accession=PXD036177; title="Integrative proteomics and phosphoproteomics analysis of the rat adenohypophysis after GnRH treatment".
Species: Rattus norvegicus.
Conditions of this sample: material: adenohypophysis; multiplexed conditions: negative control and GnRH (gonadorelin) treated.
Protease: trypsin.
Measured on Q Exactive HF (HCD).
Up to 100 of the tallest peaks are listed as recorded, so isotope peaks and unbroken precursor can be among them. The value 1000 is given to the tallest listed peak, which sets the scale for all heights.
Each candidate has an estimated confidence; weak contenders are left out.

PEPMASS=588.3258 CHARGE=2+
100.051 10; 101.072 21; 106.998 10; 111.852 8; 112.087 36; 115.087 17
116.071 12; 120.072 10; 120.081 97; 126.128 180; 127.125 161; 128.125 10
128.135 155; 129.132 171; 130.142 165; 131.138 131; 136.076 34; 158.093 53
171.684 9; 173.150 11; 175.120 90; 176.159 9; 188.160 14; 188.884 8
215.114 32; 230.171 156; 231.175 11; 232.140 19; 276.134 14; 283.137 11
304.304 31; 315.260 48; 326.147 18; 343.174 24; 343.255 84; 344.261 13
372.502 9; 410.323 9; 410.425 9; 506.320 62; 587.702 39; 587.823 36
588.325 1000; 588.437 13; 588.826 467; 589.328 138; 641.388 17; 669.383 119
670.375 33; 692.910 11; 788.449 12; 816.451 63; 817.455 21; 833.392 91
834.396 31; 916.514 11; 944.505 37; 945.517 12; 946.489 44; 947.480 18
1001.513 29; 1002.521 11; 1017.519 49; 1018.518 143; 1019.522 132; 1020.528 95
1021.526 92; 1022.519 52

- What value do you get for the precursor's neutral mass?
  The m/z less the proton mass (1.00728), all multiplied by 2, is 1174.637 Da.

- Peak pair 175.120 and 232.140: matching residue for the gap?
  The residue mass of glycine (G) is 57.021, which matches the gap of 57.020.

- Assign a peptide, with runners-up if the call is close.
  {"[+229.1629]-LYYFQGR": 0.99}

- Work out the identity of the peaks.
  [(101.072, "Q immonium"), (112.087, "R-NH3 immonium"), (120.081, "F immonium"), (126.128, "reporter ion"), (127.125, "reporter ion"), (128.125, "reporter ion"), (128.135, "reporter ion"), (129.132, "reporter ion"), (130.142, "reporter ion"), (131.138, "reporter ion"), (136.076, "Y immonium"), (158.093, "y1-NH3"), (175.120, "y1"), (215.114, "y2-NH3"), (230.171, "cleaved tag"), (231.175, "cleaved tag 13C"), (232.140, "y2"), (276.134, "internal FQ"), (315.260, "a1"), (343.174, "y3-NH3"), (343.255, "b1"), (344.261, "b1 13C"), (506.320, "b2"), (588.325, "precursor++"), (588.826, "precursor++ 13C"), (589.328, "precursor++ 13C2"), (641.388, "a3"), (669.383, "b3"), (816.451, "b4"), (817.455, "b4 13C"), (833.392, "y6"), (834.396, "y6 13C"), (916.514, "a5"), (944.505, "b5"), (945.517, "b5 13C"), (1001.513, "b6"), (1002.521, "b6 13C")]

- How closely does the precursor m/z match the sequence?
  Error +2.8 ppm vs. calculated m/z 588.3242.

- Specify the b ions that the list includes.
  b1, b2, b3, b4, b5 and b6.

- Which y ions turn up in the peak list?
  y1, y2 and y6.

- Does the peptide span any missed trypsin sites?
  No site was missed.